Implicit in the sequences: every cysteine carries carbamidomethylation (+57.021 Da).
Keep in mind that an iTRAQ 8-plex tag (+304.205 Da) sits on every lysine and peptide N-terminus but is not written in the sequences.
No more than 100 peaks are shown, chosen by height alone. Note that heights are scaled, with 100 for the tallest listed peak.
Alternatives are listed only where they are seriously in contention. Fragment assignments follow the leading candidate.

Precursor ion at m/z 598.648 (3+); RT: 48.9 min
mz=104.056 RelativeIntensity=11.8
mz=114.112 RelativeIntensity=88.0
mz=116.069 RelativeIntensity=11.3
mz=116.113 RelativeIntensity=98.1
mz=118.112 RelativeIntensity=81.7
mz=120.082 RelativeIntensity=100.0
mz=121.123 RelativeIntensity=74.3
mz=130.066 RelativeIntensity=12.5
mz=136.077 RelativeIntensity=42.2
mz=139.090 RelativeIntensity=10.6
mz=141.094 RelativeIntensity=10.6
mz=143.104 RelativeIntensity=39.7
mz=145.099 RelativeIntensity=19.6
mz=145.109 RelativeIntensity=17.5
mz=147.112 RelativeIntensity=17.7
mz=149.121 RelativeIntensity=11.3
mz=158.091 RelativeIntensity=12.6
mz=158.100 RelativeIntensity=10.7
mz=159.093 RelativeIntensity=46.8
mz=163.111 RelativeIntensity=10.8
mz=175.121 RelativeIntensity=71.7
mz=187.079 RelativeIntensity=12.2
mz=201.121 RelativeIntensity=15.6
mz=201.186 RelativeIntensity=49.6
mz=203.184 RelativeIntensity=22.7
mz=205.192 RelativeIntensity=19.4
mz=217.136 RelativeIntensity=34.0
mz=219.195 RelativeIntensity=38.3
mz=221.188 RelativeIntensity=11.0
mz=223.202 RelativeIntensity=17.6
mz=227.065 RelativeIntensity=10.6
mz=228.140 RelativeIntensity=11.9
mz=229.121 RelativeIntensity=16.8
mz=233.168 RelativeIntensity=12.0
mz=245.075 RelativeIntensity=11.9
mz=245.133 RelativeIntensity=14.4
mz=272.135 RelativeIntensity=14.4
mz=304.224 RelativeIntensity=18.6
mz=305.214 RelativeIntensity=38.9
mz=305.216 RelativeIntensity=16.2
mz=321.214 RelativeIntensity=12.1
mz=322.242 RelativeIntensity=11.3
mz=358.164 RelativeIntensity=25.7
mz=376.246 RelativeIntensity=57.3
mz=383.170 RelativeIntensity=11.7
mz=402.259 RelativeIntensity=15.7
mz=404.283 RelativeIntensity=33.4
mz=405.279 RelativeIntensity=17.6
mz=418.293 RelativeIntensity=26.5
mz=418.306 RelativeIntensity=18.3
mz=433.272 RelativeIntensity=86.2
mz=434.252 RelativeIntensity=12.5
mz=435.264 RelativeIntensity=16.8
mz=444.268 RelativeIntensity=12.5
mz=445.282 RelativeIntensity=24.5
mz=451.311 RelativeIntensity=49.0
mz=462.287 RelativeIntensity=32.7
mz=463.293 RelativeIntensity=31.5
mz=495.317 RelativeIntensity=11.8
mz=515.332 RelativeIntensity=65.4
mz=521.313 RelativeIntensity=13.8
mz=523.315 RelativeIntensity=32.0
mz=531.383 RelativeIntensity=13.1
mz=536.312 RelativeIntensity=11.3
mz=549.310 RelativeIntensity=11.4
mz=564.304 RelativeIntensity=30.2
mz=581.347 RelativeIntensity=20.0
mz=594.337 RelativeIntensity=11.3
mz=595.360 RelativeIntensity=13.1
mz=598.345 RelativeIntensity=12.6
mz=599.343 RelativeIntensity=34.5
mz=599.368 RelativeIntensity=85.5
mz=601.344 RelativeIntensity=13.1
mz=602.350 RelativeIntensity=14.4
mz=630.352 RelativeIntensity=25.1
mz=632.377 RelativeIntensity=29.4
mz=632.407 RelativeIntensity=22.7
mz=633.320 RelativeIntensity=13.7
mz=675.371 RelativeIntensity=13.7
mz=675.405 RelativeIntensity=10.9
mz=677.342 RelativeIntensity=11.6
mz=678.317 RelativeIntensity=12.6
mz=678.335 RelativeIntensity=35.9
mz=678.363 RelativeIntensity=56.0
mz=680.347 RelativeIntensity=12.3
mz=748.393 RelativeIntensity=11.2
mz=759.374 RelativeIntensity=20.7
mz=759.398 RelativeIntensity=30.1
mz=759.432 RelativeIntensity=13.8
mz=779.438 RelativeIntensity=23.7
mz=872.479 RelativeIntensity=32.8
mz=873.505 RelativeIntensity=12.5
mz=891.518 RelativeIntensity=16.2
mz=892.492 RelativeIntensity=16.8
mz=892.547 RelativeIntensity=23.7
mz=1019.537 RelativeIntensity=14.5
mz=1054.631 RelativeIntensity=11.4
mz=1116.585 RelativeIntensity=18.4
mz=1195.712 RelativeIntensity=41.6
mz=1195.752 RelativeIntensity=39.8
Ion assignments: reporter (114.112); reporter (116.113); reporter (118.112); reporter (121.123); y1-NH3 (158.091); y1 (175.121); y2-NH3 (272.135); cleaved tag (305.214); a1 (405.279); b1 (433.272); y4 (515.332); a2 (536.312); b2 (564.304); y5 (630.352); b3 (678.363); y6 (759.398); y7 (872.479); y8 (1019.537); y9 (1116.585)
Sequence: QMNPFIEDILNR
Match confidence: 99%
Next best: n/a
PTMs: only the fixed ones
Elemental formula: C72[13C]7H128N21[15N]O23S
Backbone bonds with an ion: 9 of 11
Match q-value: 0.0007
Species: Felis catus
Neutral mass: 1792.922 Da
Residues the ladder does not order: I9-N11

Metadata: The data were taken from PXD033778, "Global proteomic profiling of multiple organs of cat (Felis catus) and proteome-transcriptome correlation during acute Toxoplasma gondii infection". Organism: Felis catus. The sample: time: 7 days post-infection. Enzymatic digestion was performed using trypsin. Note that the instrument was TripleTOF 5600.